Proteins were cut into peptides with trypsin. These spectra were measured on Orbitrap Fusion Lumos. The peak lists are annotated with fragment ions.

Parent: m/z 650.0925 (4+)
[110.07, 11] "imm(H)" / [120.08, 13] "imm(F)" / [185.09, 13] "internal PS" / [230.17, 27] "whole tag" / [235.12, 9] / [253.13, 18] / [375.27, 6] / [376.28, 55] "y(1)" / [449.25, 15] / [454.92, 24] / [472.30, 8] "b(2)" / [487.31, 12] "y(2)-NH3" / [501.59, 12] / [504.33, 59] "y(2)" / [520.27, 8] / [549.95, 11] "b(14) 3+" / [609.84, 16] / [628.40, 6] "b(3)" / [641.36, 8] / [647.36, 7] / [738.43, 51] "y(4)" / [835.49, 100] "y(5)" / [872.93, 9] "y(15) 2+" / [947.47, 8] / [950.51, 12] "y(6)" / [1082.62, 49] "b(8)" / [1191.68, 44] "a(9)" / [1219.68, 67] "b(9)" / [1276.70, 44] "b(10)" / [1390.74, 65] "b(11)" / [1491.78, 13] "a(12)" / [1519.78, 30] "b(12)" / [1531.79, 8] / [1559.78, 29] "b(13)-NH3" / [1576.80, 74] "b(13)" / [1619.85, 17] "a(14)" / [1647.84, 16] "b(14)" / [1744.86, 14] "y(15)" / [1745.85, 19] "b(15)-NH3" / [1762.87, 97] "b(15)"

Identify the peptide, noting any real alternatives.
* (tmt)-LERPQTAGHGNEGADPSFQK(tmt) (prob. 99%)

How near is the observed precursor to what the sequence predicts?
+0.4 ppm, based on a calculated m/z of 650.0923.

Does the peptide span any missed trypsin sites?
No missed cleavages.

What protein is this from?
Shroom family member 2 (SHROOM2, A0A8C0SLL3), residues 867 to 886 (shared; other genes: 1).